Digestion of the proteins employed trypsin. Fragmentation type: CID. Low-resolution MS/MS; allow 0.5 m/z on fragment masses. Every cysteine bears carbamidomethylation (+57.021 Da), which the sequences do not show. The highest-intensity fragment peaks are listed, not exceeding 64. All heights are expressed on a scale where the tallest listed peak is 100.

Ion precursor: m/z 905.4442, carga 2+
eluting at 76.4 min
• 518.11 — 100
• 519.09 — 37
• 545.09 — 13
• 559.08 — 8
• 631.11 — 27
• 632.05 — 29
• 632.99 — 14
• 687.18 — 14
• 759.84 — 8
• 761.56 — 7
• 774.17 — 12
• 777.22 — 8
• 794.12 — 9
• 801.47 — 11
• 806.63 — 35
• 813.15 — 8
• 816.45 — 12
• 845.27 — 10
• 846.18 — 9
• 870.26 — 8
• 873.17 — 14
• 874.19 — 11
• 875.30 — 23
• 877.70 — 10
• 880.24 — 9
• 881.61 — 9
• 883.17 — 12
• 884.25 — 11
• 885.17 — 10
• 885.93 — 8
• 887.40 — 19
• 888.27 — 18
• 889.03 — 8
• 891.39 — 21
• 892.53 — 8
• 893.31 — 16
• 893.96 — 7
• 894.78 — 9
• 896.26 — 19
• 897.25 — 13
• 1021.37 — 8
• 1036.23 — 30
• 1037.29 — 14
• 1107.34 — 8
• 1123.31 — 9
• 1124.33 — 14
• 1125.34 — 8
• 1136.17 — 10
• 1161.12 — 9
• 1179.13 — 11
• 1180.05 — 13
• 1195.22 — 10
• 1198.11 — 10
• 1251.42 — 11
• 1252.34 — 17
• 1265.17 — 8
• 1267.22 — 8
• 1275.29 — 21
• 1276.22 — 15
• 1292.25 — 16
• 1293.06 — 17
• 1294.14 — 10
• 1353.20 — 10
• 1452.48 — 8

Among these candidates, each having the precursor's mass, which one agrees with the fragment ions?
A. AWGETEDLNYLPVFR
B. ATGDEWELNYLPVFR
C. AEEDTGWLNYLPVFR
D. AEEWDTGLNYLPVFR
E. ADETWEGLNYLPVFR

Final answer: A, AWGETEDLNYLPVFR.

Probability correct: 99%
Explained peaks: y4 (518.11), y4 13C (519.09), b5 (545.09), y5 (631.11), y6-17 (777.22), y6 (794.12), y14^2 (870.26), prec-18^2 (896.26), y8 (1021.37), b10 (1179.13), b11-17 (1275.29), b11-17 13C (1276.22), b11 (1292.25)